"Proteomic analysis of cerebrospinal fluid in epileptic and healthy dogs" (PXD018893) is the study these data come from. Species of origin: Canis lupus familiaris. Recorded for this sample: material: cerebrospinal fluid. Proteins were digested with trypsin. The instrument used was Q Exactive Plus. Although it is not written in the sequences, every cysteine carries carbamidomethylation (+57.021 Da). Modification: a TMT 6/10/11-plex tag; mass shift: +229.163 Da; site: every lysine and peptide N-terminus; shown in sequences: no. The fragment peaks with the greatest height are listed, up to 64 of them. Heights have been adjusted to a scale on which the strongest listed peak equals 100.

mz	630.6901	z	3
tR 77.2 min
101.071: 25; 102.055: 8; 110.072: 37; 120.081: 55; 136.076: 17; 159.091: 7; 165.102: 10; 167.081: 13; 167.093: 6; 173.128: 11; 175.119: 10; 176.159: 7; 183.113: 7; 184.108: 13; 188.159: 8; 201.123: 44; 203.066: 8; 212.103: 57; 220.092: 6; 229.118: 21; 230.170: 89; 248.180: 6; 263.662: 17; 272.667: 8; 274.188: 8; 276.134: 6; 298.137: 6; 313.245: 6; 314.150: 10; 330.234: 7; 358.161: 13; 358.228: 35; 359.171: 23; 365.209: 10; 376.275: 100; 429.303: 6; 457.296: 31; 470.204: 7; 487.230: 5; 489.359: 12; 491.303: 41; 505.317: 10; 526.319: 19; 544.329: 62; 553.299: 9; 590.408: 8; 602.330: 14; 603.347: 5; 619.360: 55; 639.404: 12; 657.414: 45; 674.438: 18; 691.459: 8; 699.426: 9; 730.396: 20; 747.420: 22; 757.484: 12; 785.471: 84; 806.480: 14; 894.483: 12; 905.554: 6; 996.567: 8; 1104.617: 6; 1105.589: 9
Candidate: QVSLQPNFQQDK
Match confidence: near certain, 99%
PTMs: only the fixed ones
Chemical formula: C78[13C]8H138N20[15N]2O25
Precursor mass error: +3.8 ppm
Share of listed intensity explained: 73%
Bond coverage: 10 of 11
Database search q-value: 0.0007
Neutral mass: 1889.048 Da
Specificity: one end was not made by the enzyme
Order taken from the database: P6-N7
Annotated peaks: Imm-Q = 101.071; Imm-F = 120.081; int SL-CO = 173.128; int SL-H2O = 183.113; int PN-CO = 184.108; int SL = 201.123; int PN = 212.103; intact tag = 230.170; int FQ = 276.134; a1 = 330.234; b1 = 358.228; int PNF = 359.171; y4-H2O^2+ = 365.209; y1 = 376.275; a2 = 429.303; b2 = 457.296; int QPNF = 487.230; y2 = 491.303; b3-H2O = 526.319; b3 = 544.329; y7^2+ = 553.299; y3-NH3 = 602.330; y3 = 619.360; b4-H2O = 639.404; b4 = 657.414; y4-NH3 = 730.396; y4 = 747.420; b5 = 785.471; y5 = 894.483; b7 = 996.567; y7 = 1105.589